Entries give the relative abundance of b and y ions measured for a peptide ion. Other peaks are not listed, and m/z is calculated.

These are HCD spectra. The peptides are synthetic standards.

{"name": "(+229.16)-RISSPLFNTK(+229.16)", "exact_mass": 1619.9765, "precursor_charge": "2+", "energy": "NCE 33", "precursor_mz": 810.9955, "data": [[376.276, 100, "y1+"], [386.271, 90, "b1+"], [477.323, 53, "y2+"], [499.355, 14, "b2+"], [515.816, 7, "b7++"], [572.837, 11, "b8++"], [586.387, 12, "b3+"], [591.366, 54, "y3+"], [673.419, 21, "b4+"], [738.435, 33, "y4+"], [851.519, 8, "y5+"], [883.556, 17, "b6+"], [948.572, 55, "y6+"], [1030.625, 20, "b7+"], [1035.604, 15, "y7+"], [1122.636, 29, "y8+"], [1144.668, 19, "b8+"], [1235.720, 53, "y9+"], [1245.715, 17, "b9+"]]}

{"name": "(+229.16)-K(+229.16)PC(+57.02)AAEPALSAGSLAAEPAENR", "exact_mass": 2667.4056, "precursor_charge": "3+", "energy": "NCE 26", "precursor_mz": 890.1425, "data": [[175.119, 4, "y1+"], [289.162, 10, "y2+"], [294.218, 5, "b1++"], [458.278, 5, "b4++"], [493.797, 14, "b5++"], [558.318, 100, "b6++"], [586.294, 62, "y5+"], [587.428, 19, "b1+"], [606.844, 18, "b7++"], [642.363, 73, "b8++"], [698.905, 75, "b9++"], [742.421, 57, "b10++"], [777.400, 22, "y16++"], [777.939, 43, "b11++"], [786.374, 43, "y7+"], [806.450, 35, "b12++"], [849.966, 49, "b13++"], [857.411, 62, "y8+"], [906.508, 29, "b14++"], [942.027, 42, "b15++"], [970.495, 22, "y9+"], [977.545, 20, "b16++"], [986.586, 5, "b5+"], [1041.500, 4, "y21++"], [1042.067, 40, "b17++"], [1057.527, 20, "y10+"], [1114.549, 49, "y11+"], [1185.586, 28, "y12+"], [1190.633, 4, "b20++"], [1247.654, 4, "b21++"], [1272.618, 42, "y13+"], [1283.718, 4, "b8+"], [1385.702, 11, "y14+"], [1456.739, 5, "y15+"], [1553.792, 21, "y16+"]]}

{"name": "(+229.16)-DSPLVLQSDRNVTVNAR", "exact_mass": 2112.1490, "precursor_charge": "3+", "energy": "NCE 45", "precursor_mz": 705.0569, "data": [[175.119, 66, "y1+"], [246.156, 12, "y2+"], [345.197, 56, "b1+"], [360.199, 10, "y3+"], [432.229, 68, "b2+"], [459.267, 11, "y4+"], [465.267, 15, "y8++"], [522.781, 1, "y9++"], [529.282, 12, "b3+"], [560.315, 17, "y5+"], [566.297, 2, "y10++"], [630.326, 2, "y11++"], [642.366, 100, "b4+"], [659.383, 12, "y6+"], [670.872, 5, "b10++"], [686.868, 2, "y12++"], [727.894, 8, "b11++"], [736.402, 2, "y13++"], [741.434, 48, "b5+"], [773.426, 23, "y7+"], [777.428, 3, "b12++"], [792.944, 1, "y14++"], [827.952, 3, "b13++"], [841.471, 4, "y15++"], [854.518, 12, "b6+"], [877.486, 2, "b14++"], [884.987, 8, "y16++"], [929.528, 3, "y8+"], [970.026, 2, "b16++"], [982.577, 4, "b7+"], [1184.636, 4, "b9+"], [1454.780, 4, "b11+"]]}

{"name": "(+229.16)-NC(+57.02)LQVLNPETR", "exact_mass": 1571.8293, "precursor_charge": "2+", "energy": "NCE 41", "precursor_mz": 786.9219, "data": [[175.119, 63, "y1+"], [276.167, 86, "y2+"], [344.213, 39, "b1+"], [502.262, 37, "y4+"], [504.244, 56, "b2+"], [616.305, 11, "y5+"], [617.328, 44, "b3+"], [729.389, 16, "y6+"], [745.386, 100, "b4+"], [828.457, 11, "y7+"], [844.455, 47, "b5+"], [956.516, 18, "y8+"], [957.539, 27, "b6+"], [1069.600, 7, "y9+"], [1071.582, 15, "b7+"], [1229.631, 8, "y10+"]]}